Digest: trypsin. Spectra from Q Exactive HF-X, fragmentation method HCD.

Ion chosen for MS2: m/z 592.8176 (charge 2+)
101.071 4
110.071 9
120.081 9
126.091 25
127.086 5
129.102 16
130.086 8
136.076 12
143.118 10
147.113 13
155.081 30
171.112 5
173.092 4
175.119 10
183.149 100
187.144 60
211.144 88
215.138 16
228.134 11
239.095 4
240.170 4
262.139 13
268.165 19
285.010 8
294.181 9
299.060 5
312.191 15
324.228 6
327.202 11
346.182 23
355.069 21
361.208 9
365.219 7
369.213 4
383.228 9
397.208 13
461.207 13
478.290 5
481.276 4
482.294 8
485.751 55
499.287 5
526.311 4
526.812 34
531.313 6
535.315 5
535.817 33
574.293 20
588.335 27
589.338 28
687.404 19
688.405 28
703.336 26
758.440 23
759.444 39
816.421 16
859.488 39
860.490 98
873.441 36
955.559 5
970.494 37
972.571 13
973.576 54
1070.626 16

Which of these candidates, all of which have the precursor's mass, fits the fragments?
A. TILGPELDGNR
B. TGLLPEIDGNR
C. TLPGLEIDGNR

C.

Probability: 99%
What each peak is:
  175.119 y1
  187.144 a2
  215.138 b2
  268.165 int(LPG)
  294.181 b3-18
  312.191 b3
  346.182 y3
  369.213 b4
  397.208 int(PGLE)
  461.207 y4
  482.294 b5
  485.751 y9^2
  574.293 y5
  703.336 y6
  816.421 y7
  873.441 y8
  970.494 y9